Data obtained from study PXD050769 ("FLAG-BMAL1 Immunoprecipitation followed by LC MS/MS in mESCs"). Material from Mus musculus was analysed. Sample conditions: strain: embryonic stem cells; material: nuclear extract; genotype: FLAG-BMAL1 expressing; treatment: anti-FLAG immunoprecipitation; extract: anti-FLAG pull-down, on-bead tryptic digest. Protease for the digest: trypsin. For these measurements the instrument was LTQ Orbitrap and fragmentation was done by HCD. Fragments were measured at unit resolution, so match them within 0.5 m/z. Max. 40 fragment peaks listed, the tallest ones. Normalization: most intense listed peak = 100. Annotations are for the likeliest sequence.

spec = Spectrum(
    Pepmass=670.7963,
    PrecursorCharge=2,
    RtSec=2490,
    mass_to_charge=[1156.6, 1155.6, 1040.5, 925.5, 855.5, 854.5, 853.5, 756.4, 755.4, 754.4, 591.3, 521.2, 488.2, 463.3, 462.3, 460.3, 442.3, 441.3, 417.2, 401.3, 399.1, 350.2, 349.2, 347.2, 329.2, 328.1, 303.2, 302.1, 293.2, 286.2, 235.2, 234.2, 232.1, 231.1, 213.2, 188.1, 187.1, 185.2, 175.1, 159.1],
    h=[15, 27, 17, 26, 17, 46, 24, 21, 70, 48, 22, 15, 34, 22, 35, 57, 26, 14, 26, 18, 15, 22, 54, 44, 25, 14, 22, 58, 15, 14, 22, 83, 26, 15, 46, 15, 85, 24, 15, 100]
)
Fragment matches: {"y2": 234.2, "y3": 349.2, "y4": 462.3, "y5": 591.3, "y6": 754.4, "y7": 853.5, "b2": 187.1, "b3": 302.1, "b4": 417.2, "b5": 488.2, "b4-18": 399.1, "a2": 159.1}
Rank 1: DADDAVYELN[Deamidated]SK, confident
Formula: C56H85N13O25; Error: +0.1 ppm; Matched intensity: 45%; Backbone bonds with an ion: 9 of 11; Protein's organism: Mus musculus; Neutral mass: 1339.578 Da; Order not fixed by the main ion series: D1-A2, S11-K12